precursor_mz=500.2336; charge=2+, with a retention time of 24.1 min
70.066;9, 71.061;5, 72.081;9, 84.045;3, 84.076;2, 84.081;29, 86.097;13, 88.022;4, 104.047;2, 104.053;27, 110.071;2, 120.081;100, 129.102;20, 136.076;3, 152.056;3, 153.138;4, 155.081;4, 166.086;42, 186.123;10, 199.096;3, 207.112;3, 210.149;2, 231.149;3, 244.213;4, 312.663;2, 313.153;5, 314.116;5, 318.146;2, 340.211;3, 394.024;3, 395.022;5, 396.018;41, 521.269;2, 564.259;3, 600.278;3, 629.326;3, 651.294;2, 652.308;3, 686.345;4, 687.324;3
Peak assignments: a(1) at 84.045, Imm-K-17 at 84.081, Imm-M at 104.053, Imm-F at 120.081, a(2) at 155.081, y(1) at 166.086, internal GK at 186.123, y(2) at 313.153, b(3) at 314.116, b(6) at 600.278, y(5) at 629.326, y(6) at 686.345
Shortlist:
1. [Gln->pyro-Glu]-QAMGKTSFF (99%)
Error: -0.5 ppm | Matched intensity: 59% | Bond coverage: 5 of 8 | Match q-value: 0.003 | Protein match: Cytokine-like nuclear factor N-PAC (GLYR1, Q49A26) | Residues: 418-426 | Species: Homo sapiens | Measured neutral mass: 998.453 Da | Order not shown by the fragments: Q1-M3, K5-T6

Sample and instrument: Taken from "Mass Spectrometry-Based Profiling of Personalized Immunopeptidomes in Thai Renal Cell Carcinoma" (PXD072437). The sample material stems from Homo sapiens. Tissue pulverised and lysed; HLA class I complexes immunopurified with W6/32 antibody on Protein G; peptides eluted in 10% acetic acid; offline RP-HPLC into 11 pooled fractions; nano LC-MS/MS on Q Exactive, label-free. The sample: material: kidney tumour tissue; clinical group: renal cell carcinoma; extract: HLA class I immunopeptides (W6/32 immunoprecipitation); fraction: 6. No protease step here; the peptides were measured undigested. The mass spectrometer was Q Exactive HF.